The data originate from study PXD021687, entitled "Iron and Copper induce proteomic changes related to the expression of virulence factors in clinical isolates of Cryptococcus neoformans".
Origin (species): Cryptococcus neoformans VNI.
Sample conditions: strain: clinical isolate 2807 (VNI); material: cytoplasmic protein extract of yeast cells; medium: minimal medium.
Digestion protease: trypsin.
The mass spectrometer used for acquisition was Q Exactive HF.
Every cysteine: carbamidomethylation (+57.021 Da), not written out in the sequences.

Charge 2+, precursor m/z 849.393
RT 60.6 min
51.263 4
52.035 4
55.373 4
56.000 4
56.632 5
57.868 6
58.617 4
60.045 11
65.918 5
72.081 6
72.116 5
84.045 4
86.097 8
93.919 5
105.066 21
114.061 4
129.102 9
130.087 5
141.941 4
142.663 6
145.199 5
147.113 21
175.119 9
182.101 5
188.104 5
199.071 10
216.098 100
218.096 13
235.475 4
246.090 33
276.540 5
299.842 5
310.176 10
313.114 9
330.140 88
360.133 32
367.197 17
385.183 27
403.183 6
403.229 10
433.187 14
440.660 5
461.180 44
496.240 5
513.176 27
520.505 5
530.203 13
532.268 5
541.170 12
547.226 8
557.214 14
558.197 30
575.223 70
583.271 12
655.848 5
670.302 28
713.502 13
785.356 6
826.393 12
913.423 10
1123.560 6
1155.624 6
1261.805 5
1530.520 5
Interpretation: SQNMNPISGVSSEGYK
Estimated probability: 0.99
Could also be: none found
PTMs: none
Elemental formula: C70H112N20O27S
Theoretical neutral mass: 1696.7726 Da
Intensity explained: 72%
Bond coverage: 12 of 15
Organism: Cryptococcus neoformans
Precursor neutral mass: 1696.771 Da
Order not fixed by the main ion series: S1-Q2, P6-I7, G9-V10
Assignments:
51.263 4 unassigned
52.035 4 unassigned
55.373 4 unassigned
56.000 4 unassigned
56.632 5 unassigned
57.868 6 unassigned
58.617 4 unassigned
60.045 11 a1
65.918 5 unassigned
72.081 6 imm V
72.116 5 unassigned
84.045 4 imm E-H2O
86.097 8 imm L/I
93.919 5 unassigned
105.066 21 unassigned
114.061 4 unassigned
129.102 9 y1-H2O
130.087 5 y1-NH3
141.941 4 unassigned
142.663 6 unassigned
145.199 5 unassigned
147.113 21 y1
175.119 9 unassigned
182.101 5 unassigned
188.104 5 a2
199.071 10 b2-NH3
216.098 100 b2
218.096 13 internal-NM-CO
235.475 4 unassigned
246.090 33 internal-NM
276.540 5 unassigned
299.842 5 unassigned
310.176 10 y2
313.114 9 b3-NH3
330.140 88 b3
360.133 32 internal-NMN
367.197 17 y3
385.183 27 unassigned
403.183 6 internal-VSSE
403.229 10 unassigned
433.187 14 a4
440.660 5 unassigned
461.180 44 b4
496.240 5 y4
513.176 27 unassigned
520.505 5 unassigned
530.203 13 unassigned
532.268 5 unassigned
541.170 12 unassigned
547.226 8 a5
557.214 14 b5-H2O
558.197 30 b5-NH3
575.223 70 b5
583.271 12 y5
655.848 5 unassigned
670.302 28 y6
713.502 13 unassigned
785.356 6 b7
826.393 12 y8
913.423 10 y9
1123.560 6 y11
1155.624 6 unassigned
1261.805 5 unassigned
1530.520 5 unassigned